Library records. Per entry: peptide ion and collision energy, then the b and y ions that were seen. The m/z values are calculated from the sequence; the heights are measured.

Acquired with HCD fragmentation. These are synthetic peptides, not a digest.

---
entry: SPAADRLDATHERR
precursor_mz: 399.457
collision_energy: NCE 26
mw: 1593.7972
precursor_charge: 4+
data:
  166.114: 5  # y2++
  175.119: 2  # y1
  185.092: 6  # b2
  230.635: 1  # y3++
  256.129: 1  # b3
  299.164: 1  # y4++
  327.166: 1  # b4
  331.220: 1  # y2
  333.177: 1  # y8+++
  349.688: 1  # y5++
  385.207: 15  # y6++
  385.211: 15  # y9+++
  413.706: 1  # b8++
  423.553: 3  # y10+++
  442.720: 1  # y7++
  447.232: 23  # y11+++
  460.263: 1  # y3
  470.911: 100  # y12+++
  474.236: 1  # b13+++
  499.262: 1  # y8++
  503.262: 29  # y13+++
  577.313: 1  # y9++
  670.345: 1  # y11++
  705.863: 1  # y12++

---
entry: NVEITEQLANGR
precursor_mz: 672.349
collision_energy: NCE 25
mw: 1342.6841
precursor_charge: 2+
data:
  175.119: 3  # y1
  214.119: 71  # b2
  232.140: 9  # y2
  343.161: 69  # b3
  346.183: 20  # y3
  417.220: 30  # y4
  444.730: 3  # y8++
  456.245: 20  # b4
  501.272: 2  # y9++
  530.305: 19  # y5
  557.293: 8  # b5
  565.794: 7  # y10++
  615.328: 2  # y11++
  658.363: 25  # y6
  686.336: 3  # b6
  787.406: 29  # y7
  814.394: 5  # b7
  888.453: 100  # y8
  927.478: 6  # b8
  998.515: 3  # b9
  1001.537: 54  # y9
  1112.558: 6  # b10
  1130.580: 95  # y10

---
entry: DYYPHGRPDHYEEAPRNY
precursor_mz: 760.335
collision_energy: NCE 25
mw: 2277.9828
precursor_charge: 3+
data:
  182.081: 1  # y1
  279.098: 26  # b2
  442.161: 6  # b3
  445.201: 1  # b7++
  493.728: 1  # b8++
  521.235: 1  # y8++
  539.214: 1  # b4
  549.278: 4  # y4
  551.241: 16  # b9++
  589.765: 11  # y9++
  619.771: 10  # b10++
  620.315: 5  # y5
  676.273: 3  # b5
  695.805: 4  # y11++
  701.302: 6  # b11++
  749.358: 8  # y6
  765.823: 7  # b12++
  773.855: 2  # y12++
  802.366: 17  # y13++
  830.345: 4  # b13++
  865.863: 4  # b14++
  870.896: 14  # y14++
  878.400: 7  # y7
  889.395: 2  # b7
  919.422: 100  # y15++
  1000.954: 9  # y16++
  1041.464: 5  # y8
  1101.475: 2  # b9
  1178.522: 8  # y9

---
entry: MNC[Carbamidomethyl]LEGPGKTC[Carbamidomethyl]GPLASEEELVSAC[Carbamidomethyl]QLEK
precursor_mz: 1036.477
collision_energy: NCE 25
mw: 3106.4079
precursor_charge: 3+
data:
  147.113: 4  # y1
  276.155: 8  # y2
  389.239: 8  # y3
  406.121: 25  # b3
  517.298: 7  # y4
  519.205: 12  # b4
  648.248: 14  # b5
  677.329: 15  # y5
  705.269: 10  # b6
  748.366: 30  # y6
  835.398: 100  # y7
  934.466: 70  # y8
  1047.550: 36  # y9
  1087.482: 11  # b20++
  1088.486: 15  # b10
  1176.593: 25  # y10
  1202.080: 17  # y22++
  1230.591: 30  # y23++
  1248.517: 9  # b11
  1351.654: 12  # y25++
  1434.678: 15  # y12
  1515.675: 9  # b14
  1521.710: 32  # y13
  1586.712: 12  # b15

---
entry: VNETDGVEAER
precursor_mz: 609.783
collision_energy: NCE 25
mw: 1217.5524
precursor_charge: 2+
data:
  175.119: 7  # y1
  214.119: 65  # b2
  304.162: 6  # y2
  343.161: 33  # b3
  375.199: 17  # y3
  438.707: 2  # y8++
  444.209: 10  # b4
  503.228: 6  # y9++
  504.241: 47  # y4
  559.236: 8  # b5
  560.249: 24  # y10++
  603.310: 10  # y5
  616.257: 3  # b6
  660.331: 55  # y6
  715.326: 4  # b7
  775.358: 72  # y7
  844.368: 1  # b8
  876.406: 100  # y8
  915.405: 1  # b9
  1005.448: 95  # y9
  1119.491: 19  # y10